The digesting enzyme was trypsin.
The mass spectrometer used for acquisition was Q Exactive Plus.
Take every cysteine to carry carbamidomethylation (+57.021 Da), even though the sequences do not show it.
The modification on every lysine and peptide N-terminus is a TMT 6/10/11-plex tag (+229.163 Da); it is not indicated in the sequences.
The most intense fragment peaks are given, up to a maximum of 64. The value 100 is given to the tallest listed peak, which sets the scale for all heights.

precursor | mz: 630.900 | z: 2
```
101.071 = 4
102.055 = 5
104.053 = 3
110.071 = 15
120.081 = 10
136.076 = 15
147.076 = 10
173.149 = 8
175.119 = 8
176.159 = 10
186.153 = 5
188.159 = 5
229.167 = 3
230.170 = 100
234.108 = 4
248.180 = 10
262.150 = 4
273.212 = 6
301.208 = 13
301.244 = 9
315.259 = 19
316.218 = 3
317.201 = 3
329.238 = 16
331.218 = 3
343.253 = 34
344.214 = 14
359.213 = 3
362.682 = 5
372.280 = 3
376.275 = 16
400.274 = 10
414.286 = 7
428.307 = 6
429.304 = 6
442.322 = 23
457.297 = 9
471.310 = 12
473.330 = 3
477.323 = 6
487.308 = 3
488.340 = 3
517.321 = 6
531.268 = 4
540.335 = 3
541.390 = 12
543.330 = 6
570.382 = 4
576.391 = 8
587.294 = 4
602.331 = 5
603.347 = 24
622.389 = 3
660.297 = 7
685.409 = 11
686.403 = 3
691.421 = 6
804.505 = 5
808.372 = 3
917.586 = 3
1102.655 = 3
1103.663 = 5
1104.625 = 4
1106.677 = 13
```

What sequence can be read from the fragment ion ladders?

For the precursor at m/z 630.900 in charge state 2+, the neutral mass is 1259.785 Da.

y series, read from the C-terminus, beginning at water plus a proton (19.018):
y1 376.275: +357.257 = K(+229.16)
y2 477.323: +101.048 = T
y3 576.391: +99.068 = V
y4 691.421: +115.030 = D
y5 804.505: +113.084 = L/I
y6 917.586: +113.081 = L/I
Subtracting the last y ion from MH+: 343.21 = N with the terminal +229.16

We read the b series from the N-terminus, starting from a proton (1.007):
b1 344.214: +343.207 = N with the terminal +229.16
b2 457.297: +113.083 = L/I
b3 570.382: +113.085 = L/I
b4 685.409: +115.027 = D
Last b -> MH+ - H2O (whole peptide): 557.37 = residues left unassigned

Peptide matched to the spectrum: NIIDVTK, computed mass 1259.785 Da. The masses do not tell L from I, so that choice is not read from the ladders.

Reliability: 99%
Interpreted peaks:
  230.170 whole tag
  316.218 a1
  344.214 b1
  376.275 y1
  429.304 a2
  457.297 b2
  477.323 y2
  570.382 b3
  576.391 y3
  622.389 precursor-NH3++
  685.409 b4
  691.421 y4
  804.505 y5
  917.586 y6